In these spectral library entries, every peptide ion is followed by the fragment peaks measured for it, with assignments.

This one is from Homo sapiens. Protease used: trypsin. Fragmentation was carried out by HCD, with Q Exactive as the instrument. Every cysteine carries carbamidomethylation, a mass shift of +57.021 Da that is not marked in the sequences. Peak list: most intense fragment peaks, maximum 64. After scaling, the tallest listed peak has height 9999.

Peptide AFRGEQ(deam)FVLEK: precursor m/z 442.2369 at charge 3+
<pre>
129.103 -- 2070 "y(1)-18"
130.050 -- 305
130.065 -- 627
130.086 -- 1741 "y(1)-17"
136.076 -- 367
147.113 -- 3161 "y(1)"
149.045 -- 624
159.092 -- 382
167.056 -- 2395
167.093 -- 779
169.134 -- 338
175.119 -- 870
185.165 -- 610
191.118 -- 1048 "a(2)"
199.180 -- 354
213.160 -- 712
215.139 -- 897
217.134 -- 389
219.149 -- 724
221.085 -- 1573
227.118 -- 312
239.095 -- 9999
240.134 -- 744
243.134 -- 762
247.144 -- 573
255.113 -- 674
258.145 -- 2846 "y(2)-18"
276.156 -- 2551 "y(2)"
285.010 -- 575
287.150 -- 313
299.062 -- 2098
311.656 -- 312
320.662 -- 1198
331.668 -- 352
343.173 -- 325 "int. RGE"
355.070 -- 1332
359.205 -- 561
375.213 -- 333 "b(3)"
389.240 -- 3735 "y(3)"
394.198 -- 371
396.195 -- 393
396.690 -- 362
405.201 -- 626
446.236 -- 1420
462.249 -- 318
488.309 -- 2076 "y(4)"
490.243 -- 484 "int. FRGE"
533.282 -- 800 "a(5)"
553.797 -- 336 "y(9)^2"
561.278 -- 1863 "b(5)"
583.292 -- 450
618.322 -- 320 "y(10)-18^2"
619.282 -- 695
627.331 -- 853 "y(10)^2"
635.380 -- 786 "y(5)"
640.318 -- 562
658.389 -- 345
662.326 -- 1448 "a(6)"
690.321 -- 4267 "b(6)"
766.352 -- 397
809.395 -- 873 "a(7)"
837.389 -- 1806 "b(7)"
865.416 -- 426
978.507 -- 320
</pre>
Estimated probability: 99%

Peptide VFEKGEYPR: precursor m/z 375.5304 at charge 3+
<pre>
129.102 -- 5566
130.086 -- 1315
133.043 -- 1239
136.076 -- 2123 "immonium Y"
141.066 -- 1851
142.123 -- 1381
147.113 -- 1343
156.077 -- 628
158.093 -- 1532 "y(1)-17"
159.077 -- 1580
161.092 -- 1004
175.119 -- 9999 "y(1)"
181.061 -- 793
187.071 -- 751
187.144 -- 5686
197.104 -- 712
199.072 -- 595
201.123 -- 671
207.113 -- 974
215.139 -- 1008
219.151 -- 642 "a(2)"
226.118 -- 677
239.625 -- 1138
240.135 -- 891
244.131 -- 875 "b(4)-17^2"
245.125 -- 1479
249.124 -- 1326
255.145 -- 931 "y(2)-17"
261.972 -- 1255
262.151 -- 3430
272.172 -- 3258 "y(2)"
275.208 -- 1170
276.166 -- 587
287.150 -- 701
296.166 -- 594
312.179 -- 902
335.673 -- 1014
343.171 -- 897
357.224 -- 1143
358.209 -- 706
390.235 -- 1079
391.208 -- 592
426.222 -- 1291
435.236 -- 835 "y(3)"
478.243 -- 827
484.286 -- 1123
486.307 -- 976
497.258 -- 1479
500.283 -- 577
503.319 -- 972
506.236 -- 2028
559.301 -- 673
561.136 -- 737
562.135 -- 2041
600.296 -- 1548
602.341 -- 582
619.324 -- 858
621.298 -- 3474 "y(5)"
630.332 -- 748
643.813 -- 2264
657.290 -- 998
688.343 -- 584
749.396 -- 1868 "y(6)"
896.415 -- 1007
</pre>
Estimated probability: 99%